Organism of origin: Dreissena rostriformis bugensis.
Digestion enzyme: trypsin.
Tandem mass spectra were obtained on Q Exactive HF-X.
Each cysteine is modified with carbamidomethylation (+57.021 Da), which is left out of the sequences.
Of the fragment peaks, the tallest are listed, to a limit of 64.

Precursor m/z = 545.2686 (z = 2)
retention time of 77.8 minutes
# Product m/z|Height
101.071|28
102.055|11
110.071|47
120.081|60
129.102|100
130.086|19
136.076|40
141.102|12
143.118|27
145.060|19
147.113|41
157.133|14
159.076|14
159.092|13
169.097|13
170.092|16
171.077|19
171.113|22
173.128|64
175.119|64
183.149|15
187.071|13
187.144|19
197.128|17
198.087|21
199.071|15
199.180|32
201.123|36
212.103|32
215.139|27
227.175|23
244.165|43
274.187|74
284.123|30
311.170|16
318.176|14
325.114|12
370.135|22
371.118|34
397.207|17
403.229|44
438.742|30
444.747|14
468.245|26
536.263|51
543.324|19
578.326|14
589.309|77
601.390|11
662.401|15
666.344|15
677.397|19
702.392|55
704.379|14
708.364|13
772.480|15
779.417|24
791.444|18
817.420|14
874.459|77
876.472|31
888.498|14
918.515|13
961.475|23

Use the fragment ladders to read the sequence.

A precursor at m/z 545.2686 with charge 2+ means a neutral mass of 1088.523 Da.

y ladder as read from the C-terminus, with water plus a proton (19.018) as the base:
y1 175.119: +156.101 = R
y2 274.187: +99.068 = V
y3 403.229: +129.042 = E
y4 589.309: +186.080 = W
y5 702.392: +113.083 = L/I
y6 817.420: +115.028 = D
y8 961.475: +144.055 = a gap that fits G + S (order open)
From the last y ion up to MH+: 128.05 = Q

Putting the steps together: Q[144.055]DLWEVR. This is not a full sequence. Mass does not tell L from I, so L stands for either.

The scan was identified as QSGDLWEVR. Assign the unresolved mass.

- SG: calculated 144.053, observed 144.055
Its calculated mass is 1088.525 Da, and the precursor gives 1088.523.

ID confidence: 0.99
Peak labels: y1 +R at 175.119 | y2 +V at 274.187 | y3 +E at 403.229 | y4 +W at 589.309 | y5 +L at 702.392 | y6 +D at 817.420 | y8 +SG at 961.475 | b2-H2O at 198.087 | b2-NH3 at 199.071 | b4-H2O at 370.135 | b4-NH3 at 371.118 | a1 at 101.071 | prec-H2O^2 at 536.263 | immonium E at 102.055 | immonium W at 159.092